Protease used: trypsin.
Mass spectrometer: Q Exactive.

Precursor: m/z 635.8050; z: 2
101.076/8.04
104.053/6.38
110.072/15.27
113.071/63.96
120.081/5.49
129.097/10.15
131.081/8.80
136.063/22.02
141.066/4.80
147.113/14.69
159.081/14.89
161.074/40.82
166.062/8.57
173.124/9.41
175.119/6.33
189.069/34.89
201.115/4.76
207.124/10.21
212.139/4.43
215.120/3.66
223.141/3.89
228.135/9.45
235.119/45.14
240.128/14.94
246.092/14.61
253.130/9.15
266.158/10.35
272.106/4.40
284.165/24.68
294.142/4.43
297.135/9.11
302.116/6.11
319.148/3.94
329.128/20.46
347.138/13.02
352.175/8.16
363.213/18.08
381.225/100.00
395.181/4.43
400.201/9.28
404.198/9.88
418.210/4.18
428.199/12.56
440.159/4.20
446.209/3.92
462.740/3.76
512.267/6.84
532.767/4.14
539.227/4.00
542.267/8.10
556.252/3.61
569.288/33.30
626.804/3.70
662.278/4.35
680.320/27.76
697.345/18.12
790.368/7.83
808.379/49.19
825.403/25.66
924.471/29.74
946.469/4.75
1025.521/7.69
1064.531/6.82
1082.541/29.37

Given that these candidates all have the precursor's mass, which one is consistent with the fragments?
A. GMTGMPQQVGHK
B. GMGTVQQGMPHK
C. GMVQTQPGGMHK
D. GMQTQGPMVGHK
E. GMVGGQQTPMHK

Chosen: B (GMGTVQQGMPHK).

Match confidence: 99%
Fragment assignments: y1 147.113 | y3 381.225 | y4 512.267 | y5 569.288 | y6 697.345 | y7 825.403 | y8 924.471 | y8++ 462.740 | y9 1025.521 | y10 1082.541 | b2 189.069 | b3 246.092 | b4 347.138 | b5 446.209 | y3-H2O 363.213 | y6-NH3 680.320 | y7-NH3 808.379 | y10-H2O 1064.531 | y10-H2O++ 532.767 | b4-H2O 329.128 | b5-H2O 428.199 | b6-H2O 556.252 | a2 161.074 | a5 418.210 | precursor-H2O++ 626.804 | internal PH-CO 207.124 | internal VQ 228.135 | internal PH 235.119 | M immonium 104.053 | H immonium 110.072